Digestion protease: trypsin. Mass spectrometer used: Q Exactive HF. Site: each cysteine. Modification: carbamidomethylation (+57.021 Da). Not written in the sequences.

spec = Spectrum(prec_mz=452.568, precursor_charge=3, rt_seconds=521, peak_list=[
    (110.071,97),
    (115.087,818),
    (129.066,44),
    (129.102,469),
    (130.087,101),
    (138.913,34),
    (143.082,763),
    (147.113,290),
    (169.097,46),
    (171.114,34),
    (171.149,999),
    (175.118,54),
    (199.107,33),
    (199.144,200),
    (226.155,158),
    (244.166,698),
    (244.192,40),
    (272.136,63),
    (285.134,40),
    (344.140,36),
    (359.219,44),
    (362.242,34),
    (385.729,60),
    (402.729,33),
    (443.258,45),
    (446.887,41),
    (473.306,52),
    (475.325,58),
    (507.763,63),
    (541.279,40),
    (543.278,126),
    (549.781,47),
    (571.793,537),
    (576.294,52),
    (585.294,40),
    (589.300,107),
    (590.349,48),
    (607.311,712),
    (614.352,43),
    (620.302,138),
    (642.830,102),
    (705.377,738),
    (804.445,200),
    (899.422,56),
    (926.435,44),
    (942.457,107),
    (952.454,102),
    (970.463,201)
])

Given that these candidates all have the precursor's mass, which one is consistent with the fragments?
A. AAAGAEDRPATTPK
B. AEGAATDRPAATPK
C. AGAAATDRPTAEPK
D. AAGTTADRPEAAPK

A
Matches (b and y ions) = 10 for A, 3 for B, 6 for C and 6 for D.

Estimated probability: 99%
Fragment assignments: 115.09 a2, 143.08 b2, 607.31 y12^2+, 244.17 y2, 571.79 y11^2+, 129.10 y1-H2O, 147.11 y1, 226.16 y2-H2O, 543.28 y10^2+, 642.83 y13^2+, 130.09 y1-NH3, 272.14 DR internal, 507.76 y9^2+, 385.73 y7^2+, 169.10 PA internal, 129.07 AG internal, 614.35 y6, 171.11 TP-CO internal, 199.11 TP internal